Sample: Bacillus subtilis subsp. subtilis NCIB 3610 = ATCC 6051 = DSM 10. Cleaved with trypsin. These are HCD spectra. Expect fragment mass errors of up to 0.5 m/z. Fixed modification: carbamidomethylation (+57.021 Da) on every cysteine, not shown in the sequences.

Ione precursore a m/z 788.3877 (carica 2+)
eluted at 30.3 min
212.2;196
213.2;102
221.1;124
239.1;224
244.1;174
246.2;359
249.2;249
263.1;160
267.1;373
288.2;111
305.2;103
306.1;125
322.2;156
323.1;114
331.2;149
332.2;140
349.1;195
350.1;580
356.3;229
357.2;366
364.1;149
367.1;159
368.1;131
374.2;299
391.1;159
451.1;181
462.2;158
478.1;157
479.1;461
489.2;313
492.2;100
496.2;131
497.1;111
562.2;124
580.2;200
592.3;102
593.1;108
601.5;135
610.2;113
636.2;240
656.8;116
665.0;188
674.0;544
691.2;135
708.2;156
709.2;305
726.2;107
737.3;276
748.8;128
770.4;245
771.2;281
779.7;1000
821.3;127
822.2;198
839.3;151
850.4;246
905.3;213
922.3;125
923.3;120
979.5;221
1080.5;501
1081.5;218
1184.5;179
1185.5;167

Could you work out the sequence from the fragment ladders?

Precursor neutral mass is 1574.761 Da (m/z 788.3877, charge state 2+).

In the y series, reading runs from the C-terminus and begins at water plus a proton (19.018):
y2 246.2: +227.2 = maybe A + R, or K/Q + V, or L/I + N; order not shown
y3 374.2: +128.0 = K/Q
y4 489.2: +115.0 = D
y5 636.2: +147.0 = F
y6 737.3: +101.1 = T
y7 850.4: +113.1 = L/I
y8 979.5: +129.1 = E
y9 1080.5: +101.0 = T
Beyond the last y ion, up to the whole peptide (MH+): 495.3 = a gap, left open

b series, N-terminal residue first, counted from a proton (1.007):
b? 367.1: +366.1 = a gap, left open
b? 496.2: +129.1 = E
b? 726.2: +230.0 = maybe D + D, or E + T, or M + V; order not shown
b? 839.3: +113.1 = L/I

Putting the steps together: [366.1]ETELTFD(K/Q)[227.2]. This is not a full sequence. Leu and Ile weigh the same, so both are written L.

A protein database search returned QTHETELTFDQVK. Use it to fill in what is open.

366.1: QTH, 366.165 by calculation
227.2: VK, 227.163 by calculation
Total: 1574.758 Da calculated, 1574.761 Da from the precursor.

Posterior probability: 0.99
What each peak is: 246.2 y2; 349.1 b3-H2O; 350.1 b3-NH3; 356.3 y3-H2O; 367.1 b3; 374.2 y3; 478.1 b4-H2O; 479.1 b4-NH3; 489.2 y4; 496.2 b4; 580.2 b5-NH3; 636.2 y5; 674.0 y11^2+; 708.2 b6-H2O; 709.2 b6-NH3; 726.2 b6; 737.3 y6; 779.7 parent-H2O^2+; 821.3 b7-H2O; 822.2 b7-NH3; 839.3 b7; 850.4 y7; 922.3 b8-H2O; 979.5 y8; 1080.5 y9; 1081.5 y9 M+1; 1184.5 b10-H2O; 1185.5 b10-H2O M+1